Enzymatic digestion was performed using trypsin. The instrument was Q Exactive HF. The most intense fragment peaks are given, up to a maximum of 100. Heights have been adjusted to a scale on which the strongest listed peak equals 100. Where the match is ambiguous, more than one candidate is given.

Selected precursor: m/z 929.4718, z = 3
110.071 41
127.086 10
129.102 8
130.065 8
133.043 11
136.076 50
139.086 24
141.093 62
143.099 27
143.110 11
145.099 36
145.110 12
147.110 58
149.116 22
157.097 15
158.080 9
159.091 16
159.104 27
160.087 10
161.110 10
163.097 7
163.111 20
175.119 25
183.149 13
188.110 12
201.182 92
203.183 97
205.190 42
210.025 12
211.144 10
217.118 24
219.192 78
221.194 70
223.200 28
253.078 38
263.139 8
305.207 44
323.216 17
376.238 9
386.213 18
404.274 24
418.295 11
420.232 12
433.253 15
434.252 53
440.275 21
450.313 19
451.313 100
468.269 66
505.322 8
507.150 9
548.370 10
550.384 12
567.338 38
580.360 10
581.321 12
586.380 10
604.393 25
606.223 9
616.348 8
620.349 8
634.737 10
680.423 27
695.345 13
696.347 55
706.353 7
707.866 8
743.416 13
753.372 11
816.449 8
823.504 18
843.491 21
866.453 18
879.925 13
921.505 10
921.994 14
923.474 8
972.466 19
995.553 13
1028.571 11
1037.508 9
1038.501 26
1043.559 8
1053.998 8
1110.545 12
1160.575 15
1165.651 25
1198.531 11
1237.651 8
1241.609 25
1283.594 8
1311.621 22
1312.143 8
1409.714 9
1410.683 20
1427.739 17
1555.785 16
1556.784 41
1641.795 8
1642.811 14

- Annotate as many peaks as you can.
  451.313 y1; 580.360 y2; 743.416 y3; 1028.571 y5; 707.866 y8(2+); 972.466 y13(2+); 1053.998 y14(2+); 1110.545 y15(2+); 567.338 b2; 680.423 b3; 843.491 b4; 879.925 b12(2+); 923.474 precursor-H2O(3+); 136.076 immonium Y; 159.091 immonium W

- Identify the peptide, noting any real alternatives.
  [+304.2054]-YVLYPTSEDRDDWVYEK[+304.2054]
Match probability: 99%